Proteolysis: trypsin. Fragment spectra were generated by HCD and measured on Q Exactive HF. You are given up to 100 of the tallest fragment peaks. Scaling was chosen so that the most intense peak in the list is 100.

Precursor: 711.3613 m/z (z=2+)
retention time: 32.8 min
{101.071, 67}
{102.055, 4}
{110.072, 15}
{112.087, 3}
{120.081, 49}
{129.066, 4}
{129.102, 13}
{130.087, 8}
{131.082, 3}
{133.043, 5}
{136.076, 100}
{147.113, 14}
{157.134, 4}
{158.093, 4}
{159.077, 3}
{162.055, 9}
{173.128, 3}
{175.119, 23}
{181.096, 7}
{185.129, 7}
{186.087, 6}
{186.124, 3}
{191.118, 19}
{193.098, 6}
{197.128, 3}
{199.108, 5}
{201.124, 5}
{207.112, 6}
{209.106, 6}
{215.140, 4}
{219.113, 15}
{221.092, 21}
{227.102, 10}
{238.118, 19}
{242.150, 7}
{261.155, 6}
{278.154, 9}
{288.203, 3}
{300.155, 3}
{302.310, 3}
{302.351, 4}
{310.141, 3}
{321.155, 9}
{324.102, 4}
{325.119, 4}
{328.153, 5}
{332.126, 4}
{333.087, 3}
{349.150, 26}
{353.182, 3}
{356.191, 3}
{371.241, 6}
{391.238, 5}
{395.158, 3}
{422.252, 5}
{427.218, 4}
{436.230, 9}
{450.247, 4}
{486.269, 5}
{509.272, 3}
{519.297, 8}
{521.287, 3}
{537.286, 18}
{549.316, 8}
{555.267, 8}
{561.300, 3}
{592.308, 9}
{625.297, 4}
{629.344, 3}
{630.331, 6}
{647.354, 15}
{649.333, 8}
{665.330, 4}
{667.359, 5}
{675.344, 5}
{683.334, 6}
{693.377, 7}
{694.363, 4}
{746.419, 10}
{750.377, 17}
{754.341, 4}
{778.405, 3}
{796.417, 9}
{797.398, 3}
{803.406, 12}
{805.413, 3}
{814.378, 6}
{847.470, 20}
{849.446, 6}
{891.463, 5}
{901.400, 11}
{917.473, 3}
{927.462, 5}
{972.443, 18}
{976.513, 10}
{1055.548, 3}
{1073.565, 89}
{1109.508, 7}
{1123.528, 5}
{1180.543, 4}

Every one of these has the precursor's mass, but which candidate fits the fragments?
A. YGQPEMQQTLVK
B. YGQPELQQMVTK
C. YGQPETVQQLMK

Answer: C, YGQPETVQQLMK. The b and y ion matches total 7 for A, 7 for B and 12 for C.

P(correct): 0.99
Ion assignments:
  101.071 immonium Q
  102.055 immonium E
  129.102 y1-H2O
  130.087 y1-NH3
  136.076 immonium Y
  147.113 y1
  193.098 a2
  221.092 b2
  278.154 y2
  310.141 internal-PET-H2O
  321.155 a3
  328.153 internal-PET
  332.126 b3-NH3
  349.150 b3
  356.191 internal-VQQ
  391.238 y3
  427.218 internal-PETV
  519.297 y4
  537.286 y9++
  592.308 y10-H2O++
  630.331 y5-NH3
  647.354 y5
  683.334 internal-PETVQQ
  746.419 y6
  847.470 y7
  976.513 y8
  1055.548 y9-H2O
  1073.565 y9